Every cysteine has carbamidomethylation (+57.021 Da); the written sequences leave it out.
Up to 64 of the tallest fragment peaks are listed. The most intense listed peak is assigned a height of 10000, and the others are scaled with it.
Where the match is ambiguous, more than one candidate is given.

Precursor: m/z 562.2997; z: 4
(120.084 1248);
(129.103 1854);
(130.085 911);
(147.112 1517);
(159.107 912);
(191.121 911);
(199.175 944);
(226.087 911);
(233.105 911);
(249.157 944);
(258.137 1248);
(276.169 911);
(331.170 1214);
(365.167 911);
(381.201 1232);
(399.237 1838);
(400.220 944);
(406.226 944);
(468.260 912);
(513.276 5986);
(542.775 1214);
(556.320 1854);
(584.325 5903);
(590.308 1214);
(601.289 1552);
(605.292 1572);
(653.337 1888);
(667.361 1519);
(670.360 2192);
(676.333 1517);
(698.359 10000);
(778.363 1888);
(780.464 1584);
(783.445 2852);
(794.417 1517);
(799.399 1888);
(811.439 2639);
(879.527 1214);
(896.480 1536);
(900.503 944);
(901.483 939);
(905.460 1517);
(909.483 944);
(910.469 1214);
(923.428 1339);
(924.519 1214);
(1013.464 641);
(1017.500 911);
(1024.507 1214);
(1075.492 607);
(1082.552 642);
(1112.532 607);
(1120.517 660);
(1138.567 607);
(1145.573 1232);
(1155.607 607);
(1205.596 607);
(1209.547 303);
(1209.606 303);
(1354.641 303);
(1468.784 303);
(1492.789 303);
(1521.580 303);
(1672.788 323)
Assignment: RIENANILIANTGM[Oxidation]DTDKIK
ID confidence: 0.90
PTMs: oxidation on M14; Elemental formula: C94H164N28O33S; Calculated mass: 2245.1736 Da; Bonds covered: 9 of 19; Measured neutral mass: 2245.170 Da; Stretches of unproven order: R1-E3, A10-N11, T12-I19
Ion assignments: y1-H2O = 129.103 | y1-NH3 = 130.085 | y1 = 147.112 | b3 = 399.237 | internal-IANT = 400.220 | b7^2+ = 406.226 | b4 = 513.276 | a5 = 556.320 | b5 = 584.325 | y11^2+ = 605.292 | a6 = 670.360 | b6 = 698.359 | a7 = 783.445 | b7-NH3 = 794.417 | b7 = 811.439 | b8 = 924.519 | y9 = 1024.507 | y10-H2O = 1120.517 | y11-CH4SO = 1145.573

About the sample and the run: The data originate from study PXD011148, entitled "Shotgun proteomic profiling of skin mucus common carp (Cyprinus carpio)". Derived from Cyprinus carpio. Experimental condition: material: skin mucus; treatment: Ichthyophthirius multifiliis exposure by cohabitation; time: 9 days post-exposure; group: exposed 9 days. Enzymatic digestion was performed using trypsin. Instrument used: TripleTOF 5600.